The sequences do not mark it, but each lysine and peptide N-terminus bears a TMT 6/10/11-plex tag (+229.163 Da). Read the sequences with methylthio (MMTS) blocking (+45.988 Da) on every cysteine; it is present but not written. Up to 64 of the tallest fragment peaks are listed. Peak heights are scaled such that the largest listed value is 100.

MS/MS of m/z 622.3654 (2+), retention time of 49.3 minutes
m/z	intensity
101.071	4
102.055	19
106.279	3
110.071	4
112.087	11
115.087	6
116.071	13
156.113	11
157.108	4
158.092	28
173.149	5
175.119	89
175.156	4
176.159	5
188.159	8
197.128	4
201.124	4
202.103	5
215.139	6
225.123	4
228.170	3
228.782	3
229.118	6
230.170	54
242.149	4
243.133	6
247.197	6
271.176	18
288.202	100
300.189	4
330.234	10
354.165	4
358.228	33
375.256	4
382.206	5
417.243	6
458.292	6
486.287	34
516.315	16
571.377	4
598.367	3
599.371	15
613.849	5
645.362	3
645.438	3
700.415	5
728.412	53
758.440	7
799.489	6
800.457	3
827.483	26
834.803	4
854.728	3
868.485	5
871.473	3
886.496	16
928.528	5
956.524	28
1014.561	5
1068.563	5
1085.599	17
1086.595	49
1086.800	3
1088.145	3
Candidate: QQLEVELR, probability 0.99
Mods: only the fixed ones
Formula: C51[13C]4H95N14[15N]O17
Calculated monoisotopic mass: 1242.7135 Da
Bonds covered: 7 of 7
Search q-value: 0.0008
From protein: Desmoplakin (DSP, G1T4V7)
Observed mass: 1242.716 Da
Stretches of unproven order: none
Matched peaks:
101.071	4	imm(Q)
102.055	19	imm(E)
106.279	3	unassigned
110.071	4	unassigned
112.087	11	imm(R-NH3)
115.087	6	unassigned
116.071	13	unassigned
156.113	11	unassigned
157.108	4	y1-H2O
158.092	28	y1-NH3
173.149	5	unassigned
175.119	89	y1
175.156	4	unassigned
176.159	5	unassigned
188.159	8	unassigned
197.128	4	unassigned
201.124	4	int(EV-CO)
202.103	5	unassigned
215.139	6	int(LE-CO)
225.123	4	int(LE-H2O)
228.170	3	unassigned
228.782	3	unassigned
229.118	6	int(EV)
230.170	54	intact tag
242.149	4	int(QL)
243.133	6	int(LE)
247.197	6	unassigned
271.176	18	y2-NH3
288.202	100	y2
300.189	4	unassigned
330.234	10	a1
354.165	4	unassigned
358.228	33	b1
375.256	4	unassigned
382.206	5	unassigned
417.243	6	y3
458.292	6	a2
486.287	34	b2
516.315	16	y4
571.377	4	a3
598.367	3	unassigned
599.371	15	b3
613.849	5	prec-NH3(2+)
645.362	3	y5
645.438	3	unassigned
700.415	5	a4
728.412	53	b4
758.440	7	y6
799.489	6	a5
800.457	3	unassigned
827.483	26	b5
834.803	4	unassigned
854.728	3	unassigned
868.485	5	y7-H2O
871.473	3	unassigned
886.496	16	y7
928.528	5	a6
956.524	28	b6
1014.561	5	unassigned
1068.563	5	unassigned
1085.599	17	unassigned
1086.595	49	unassigned
1086.800	3	unassigned
1088.145	3	unassigned

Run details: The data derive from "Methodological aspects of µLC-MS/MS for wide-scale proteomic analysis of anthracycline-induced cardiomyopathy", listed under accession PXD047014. The origin of the sample is Oryctolagus cuniculus. Sample details: strain: New Zealand White; material: left ventricular myocardium; tmt channels: daunorubicin-treated and saline control, 3 animals each. The protein sample was treated with trypsin for digestion. Note that the data were acquired on Q Exactive with HCD fragmentation.